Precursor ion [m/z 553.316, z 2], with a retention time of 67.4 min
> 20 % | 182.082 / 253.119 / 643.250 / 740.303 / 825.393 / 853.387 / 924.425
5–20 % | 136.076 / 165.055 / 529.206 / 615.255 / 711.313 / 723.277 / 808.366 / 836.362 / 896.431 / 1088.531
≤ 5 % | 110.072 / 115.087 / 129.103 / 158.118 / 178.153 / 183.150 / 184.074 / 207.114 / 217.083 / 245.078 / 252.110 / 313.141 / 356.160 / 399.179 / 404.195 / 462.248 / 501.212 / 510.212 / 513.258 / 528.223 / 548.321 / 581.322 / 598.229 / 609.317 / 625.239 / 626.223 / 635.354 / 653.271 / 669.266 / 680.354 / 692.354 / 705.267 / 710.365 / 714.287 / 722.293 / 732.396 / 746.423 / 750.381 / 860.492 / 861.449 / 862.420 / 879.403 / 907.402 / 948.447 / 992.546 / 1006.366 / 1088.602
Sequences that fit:
1. KLDDFIKNL: 40%
2. IKPGTSFGISV: 5%
More than one sequence is compatible with the scan.
Observed mass: 1104.617 Da
Marked peaks for the first candidate: 732.396 = b6; 860.492 = b7

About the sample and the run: The sample derives from Homo sapiens. The sample: strain: HCT116; material: colon cancer cells. Note that the peptides were measured with no protease digestion. Mass spectrometer: Orbitrap Fusion Lumos.